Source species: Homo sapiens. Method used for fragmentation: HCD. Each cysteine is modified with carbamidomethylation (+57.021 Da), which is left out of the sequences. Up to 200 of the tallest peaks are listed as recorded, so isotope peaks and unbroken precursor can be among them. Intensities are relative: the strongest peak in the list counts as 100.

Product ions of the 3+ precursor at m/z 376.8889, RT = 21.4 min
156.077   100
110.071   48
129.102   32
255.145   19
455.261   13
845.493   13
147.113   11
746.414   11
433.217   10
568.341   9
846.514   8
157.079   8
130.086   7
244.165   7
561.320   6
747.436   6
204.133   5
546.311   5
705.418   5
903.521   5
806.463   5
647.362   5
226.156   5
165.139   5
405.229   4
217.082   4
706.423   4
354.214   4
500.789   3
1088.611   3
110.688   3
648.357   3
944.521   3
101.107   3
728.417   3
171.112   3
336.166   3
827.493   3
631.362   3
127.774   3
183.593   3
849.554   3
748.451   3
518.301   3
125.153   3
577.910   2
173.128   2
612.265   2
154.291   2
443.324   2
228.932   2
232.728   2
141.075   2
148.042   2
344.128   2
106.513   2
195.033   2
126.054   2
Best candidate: KPPTHITVVH 99%
Modifications: none
Molecular formula: C52H85N15O13
Monoisotopic mass: 1127.6451 Da
Mass error: -0.2 ppm
Explained intensity: 54%
Bond coverage: 9 of 9
From protein: Carnitine O-acetyltransferase (CRAT, P43155)
Protein positions: 198-207
Protein's organism: Homo sapiens
Precursor neutral mass: 1127.645 Da
Labelled peaks: 156.077 (y1), 110.071 (immonium H), 255.145 (y2), 455.261 (y4), 568.341 (y5), 157.079 (y1 13C), 561.320 (b5), 705.418 (y6), 903.521 (y8), 806.463 (y7), 226.156 (b2), 706.423 (y6 13C), 354.214 (y3), 500.789 (y9^2), 101.107 (a1), 336.166 (internal PTH)